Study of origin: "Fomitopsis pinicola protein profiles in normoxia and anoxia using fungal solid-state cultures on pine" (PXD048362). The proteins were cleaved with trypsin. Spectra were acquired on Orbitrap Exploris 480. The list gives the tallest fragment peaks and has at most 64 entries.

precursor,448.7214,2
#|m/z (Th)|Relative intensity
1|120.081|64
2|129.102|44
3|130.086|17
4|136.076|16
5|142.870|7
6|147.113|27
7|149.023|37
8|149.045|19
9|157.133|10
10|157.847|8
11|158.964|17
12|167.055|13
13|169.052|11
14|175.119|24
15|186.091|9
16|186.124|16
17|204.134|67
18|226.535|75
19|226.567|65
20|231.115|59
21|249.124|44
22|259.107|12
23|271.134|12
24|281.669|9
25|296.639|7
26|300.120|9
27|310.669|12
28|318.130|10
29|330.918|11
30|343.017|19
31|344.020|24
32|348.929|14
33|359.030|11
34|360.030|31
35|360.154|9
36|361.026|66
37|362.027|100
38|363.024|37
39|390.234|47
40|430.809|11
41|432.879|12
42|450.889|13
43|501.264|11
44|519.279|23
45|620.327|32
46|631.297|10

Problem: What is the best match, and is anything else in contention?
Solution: EFTESVGK (0.99)

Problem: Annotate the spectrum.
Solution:
| m/z | ion |
|---|---|
| 147.113 | y1 |
| 204.134 | y2 |
| 390.234 | y4 |
| 519.279 | y5 |
| 620.327 | y6 |
| 310.669 | y6++ |
| 129.102 | y1-H2O |
| 130.086 | y1-NH3 |
| 186.124 | y2-H2O |
| 501.264 | y5-H2O |
| 259.107 | b2-H2O |
| 360.154 | b3-H2O |
| 249.124 | a2 |
| 300.120 | int TES-H2O |
| 318.130 | int TES |
| 120.081 | imm(F) |